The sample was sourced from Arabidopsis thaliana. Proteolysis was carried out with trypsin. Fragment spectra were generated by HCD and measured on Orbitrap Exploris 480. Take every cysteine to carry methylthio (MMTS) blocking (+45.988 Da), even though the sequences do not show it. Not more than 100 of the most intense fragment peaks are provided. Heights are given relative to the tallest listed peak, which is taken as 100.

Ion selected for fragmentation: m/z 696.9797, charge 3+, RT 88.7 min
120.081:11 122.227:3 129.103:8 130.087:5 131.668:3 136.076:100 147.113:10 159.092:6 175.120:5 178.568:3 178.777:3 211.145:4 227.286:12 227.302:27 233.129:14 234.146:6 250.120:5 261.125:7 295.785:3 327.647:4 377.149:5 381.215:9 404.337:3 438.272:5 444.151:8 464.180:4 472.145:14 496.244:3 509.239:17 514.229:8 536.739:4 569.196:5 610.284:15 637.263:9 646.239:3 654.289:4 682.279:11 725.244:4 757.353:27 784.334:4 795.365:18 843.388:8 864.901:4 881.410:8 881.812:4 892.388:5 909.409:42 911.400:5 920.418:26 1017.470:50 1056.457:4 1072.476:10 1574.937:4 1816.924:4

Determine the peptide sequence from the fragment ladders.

Since the precursor at m/z 696.9797 has charge 3+, its neutral mass is 2087.917 Da.

From the C-terminus, the y series, with water plus one proton (19.018) as its origin:
y1 147.113: +128.095 = K
y2 234.146: +87.033 = S
y3 381.215: +147.069 = F
y4 496.244: +115.029 = D
y5 610.284: +114.040 = N
y6 757.353: +147.069 = F
y7 920.418: +163.065 = Y
y8 1017.470: +97.052 = P
End of the y ladder to MH+: 1071.45 = a gap (residues unknown)

From a start of one proton (1.007), the b ions read from the N-terminal end:
b? 472.145: +471.138 = a gap (residues unknown)
b? 569.196: +97.051 = P
b? 682.279: +113.083 = L/I
b? 795.365: +113.086 = L/I
b? 909.409: +114.044 = N
b? 1072.476: +163.067 = Y

These singly charged ions give only part of the sequence: {471.138}PLLNYPYFNDFSK. L is written for L/I.

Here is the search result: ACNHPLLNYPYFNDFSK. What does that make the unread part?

AC(+45.99)NH accounts for the 471.138 gap (calc. 471.136).
Calculated mass 2087.923 Da; observed 2087.917 Da.

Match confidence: 99%
Peak identities:
* 147.113 = y1
* 234.146 = y2
* 381.215 = y3
* 496.244 = y4
* 610.284 = y5
* 757.353 = y6
* 920.418 = y7
* 1017.470 = y8
* 509.239 = y8(2+)
* 472.145 = b4
* 569.196 = b5
* 682.279 = b6
* 795.365 = b7
* 909.409 = b8
* 1072.476 = b9
* 536.739 = b9(2+)
* 129.103 = y1-H2O
* 130.087 = y1-NH3
* 892.388 = b8-NH3
* 444.151 = a4
* 654.289 = a6
* 881.410 = a8
* 211.145 = PL internal
* 233.129 = YP-CO internal
* 261.125 = YP internal
* 377.149 = FND internal
* 438.272 = PLLN internal
* 464.180 = NDFS internal
* 637.263 = PYFND internal
* 784.334 = PYFNDF internal
* 120.081 = F immonium
* 136.076 = Y immonium